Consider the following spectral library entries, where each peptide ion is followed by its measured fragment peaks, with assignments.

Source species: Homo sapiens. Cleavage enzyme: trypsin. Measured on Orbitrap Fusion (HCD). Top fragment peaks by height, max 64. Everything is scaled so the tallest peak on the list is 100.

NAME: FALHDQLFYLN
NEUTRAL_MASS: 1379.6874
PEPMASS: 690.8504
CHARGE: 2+
(120.0723,5.0), (120.0809,53.4) imm F, (129.1020,6.8),
(133.0607,46.3) y(1), (136.0760,64.9) imm Y, (163.1111,6.6),
(166.0858,9.5), (171.1492,15.8), (185.1650,30.9),
(199.1440,19.0), (213.1599,100.0), (215.1025,17.5),
(229.1178,15.9) y(2)-NH3, (235.1086,5.9), (246.1443,22.2) y(2),
(249.1593,17.2) int(YL-CO), (267.2063,8.9), (277.1547,18.4) int(YL),
(281.1131,34.0), (283.1438,6.1) int(FY-CO), (311.1365,6.6) int(FY),
(312.2282,97.6), (312.2669,9.4), (314.1711,20.0),
(380.1810,12.2), (383.3025,11.0), (399.2190,6.2),
(411.2957,9.5), (441.2642,8.3) a(4), (469.2540,9.0) b(4),
(475.2475,6.2), (479.2511,7.7), (494.2346,12.1) int(LHDQ),
(518.3064,6.8), (565.2809,6.0), (584.2841,14.6) b(5),
(601.3097,9.5), (641.3080,13.1), (678.3588,9.6),
(684.3567,6.0), (712.3419,35.1) b(6), (732.4431,5.2),
(754.3864,6.9), (780.4014,5.1), (797.4360,14.8) a(7),
(807.4064,6.2) b(7)-H2O, (808.3925,6.8) b(7)-NH3, (825.4254,80.0) b(7),
(859.4075,9.2), (863.4779,12.6), (934.5164,14.9),
(943.4599,6.5), (944.5067,21.1), (954.4824,8.5) b(8)-H2O,
(955.4781,9.6) b(8)-H2O iso1, (972.4943,70.1) b(8), (988.4931,10.5),
(1022.4641,5.5), (1033.1315,6.0), (1097.5897,10.9),
(1107.5620,10.4) a(9), (1108.5618,11.1) a(9) iso1, (1135.5500,32.0) b(9),
(1145.6080,8.1)
Match probability: 99%

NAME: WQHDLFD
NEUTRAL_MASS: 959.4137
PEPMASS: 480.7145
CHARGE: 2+
(120.0809,100.0) imm F, (129.1018,5.1), (132.0807,9.2),
(134.0451,13.5) y(1), (136.0753,3.9), (147.1124,3.2),
(159.0918,24.3) imm W, (169.1333,6.4), (170.0604,11.2),
(175.1189,5.0), (186.1234,6.4), (187.1074,5.0),
(187.1438,5.5), (201.1228,2.8), (221.1280,6.6),
(234.1270,6.8), (253.0930,29.9) int(HD), (266.1268,3.6) int(QH),
(270.1206,2.6), (275.6066,10.3) b(4)-NH3++, (281.1144,10.4) y(2),
(284.1198,5.9) b(4)++, (298.1193,4.7) b(2)-NH3, (315.1452,3.5) b(2),
(318.1525,8.8), (326.6639,4.1), (338.1829,2.9),
(348.1642,8.6), (363.1416,4.7), (364.1239,10.2),
(365.2193,2.5), (366.1756,10.2) int(HDL), (381.1516,5.6) int(QHD),
(409.1451,4.1), (419.1303,4.0), (435.1772,3.0) b(3)-NH3,
(436.1596,4.9), (449.2144,2.7), (452.2057,8.0) b(3),
(464.2338,3.9), (476.2259,2.6), (477.2086,8.1),
(478.2178,4.6), (494.2331,3.9) int(QHDL), (522.2260,6.4),
(532.2111,4.3), (533.1795,4.7), (549.2405,5.4),
(550.2042,30.9) b(4)-NH3, (564.3177,2.9), (567.2324,30.9) b(4),
(619.3915,3.6), (635.2982,6.6), (637.3343,3.6),
(650.3359,8.0), (651.3240,3.9), (652.3217,8.7) a(5),
(663.2905,8.9) b(5)-NH3, (669.2864,3.4), (680.3116,11.3) b(5),
(747.4482,5.4), (749.4066,5.1), (750.4120,6.2),
(856.5033,3.1)
Match probability: 95%

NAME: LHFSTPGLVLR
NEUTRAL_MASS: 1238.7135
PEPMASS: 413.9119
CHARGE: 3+
(120.0810,72.7) imm F, (127.0866,4.3) int(PG-CO), (129.1021,12.1),
(130.0863,4.2), (135.0801,9.9), (136.0754,8.8),
(143.1175,14.4) int(GL-CO), (147.1127,8.8), (155.0809,10.8) int(PG),
(156.1127,7.7), (158.0921,8.7) y(1)-NH3, (159.0913,6.4),
(166.0613,15.5), (171.1131,26.5) int(GL), (173.4511,5.1),
(175.1190,52.6) y(1), (185.1653,8.4) int(LV-CO), (199.1804,12.5),
(201.1242,4.4), (213.1596,5.7) int(LV), (217.1360,4.3),
(223.1559,15.8) a(2), (227.1735,5.5), (234.1235,19.0) b(4)-H2O++,
(235.1056,4.6) int(FS), (239.1746,14.1), (251.1505,71.7) b(2),
(257.1408,5.1) int(HF-CO), (268.1656,10.6) int(PGL), (270.1808,5.7) int(GLV),
(271.1782,22.7) y(2)-NH3, (272.1746,5.6), (284.1973,39.7),
(285.1344,12.9) int(HF), (288.2026,32.1) y(2), (307.1740,4.4),
(322.1855,6.7), (324.1413,9.9), (327.7160,4.4) y(6)++,
(356.2126,4.2), (366.1757,4.5), (370.2425,8.3) y(3)-NH3,
(372.1661,4.8) int(HFS), (387.2718,50.4) y(3), (398.2188,39.6) b(3),
(431.2035,5.1), (435.2725,12.0), (446.2583,5.5),
(449.2158,10.2), (467.2408,8.6) b(4)-H2O, (472.2852,4.9),
(477.2075,19.5), (485.2517,4.8) b(4), (500.3540,26.4) y(4),
(536.3192,31.5), (550.2761,8.8), (557.3779,100.0) y(5),
(568.2905,12.6) b(5)-H2O, (583.3223,5.1), (586.3008,6.2) b(5),
(590.2874,4.5), (654.4314,22.6) y(6), (683.3893,8.0),
(740.3840,5.2)
Match probability: 99%